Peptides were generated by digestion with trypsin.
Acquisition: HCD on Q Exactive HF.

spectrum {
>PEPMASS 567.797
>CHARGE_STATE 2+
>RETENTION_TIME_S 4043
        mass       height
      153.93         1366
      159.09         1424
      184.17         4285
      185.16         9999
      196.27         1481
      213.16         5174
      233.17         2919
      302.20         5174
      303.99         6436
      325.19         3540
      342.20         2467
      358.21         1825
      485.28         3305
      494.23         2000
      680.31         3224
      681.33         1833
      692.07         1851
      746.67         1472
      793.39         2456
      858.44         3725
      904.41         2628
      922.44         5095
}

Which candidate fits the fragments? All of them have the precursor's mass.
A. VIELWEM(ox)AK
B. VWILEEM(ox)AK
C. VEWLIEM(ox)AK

A
b and y ions that find a matching peak: 6 for A, 1 for B and 1 for C.

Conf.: 99%
Peak labels: 159.09 W immonium; 185.16 a2; 213.16 b2; 342.20 b3; 494.23 y4; 680.31 y5; 793.39 y6; 858.44 y7-CH4SO; 922.44 y7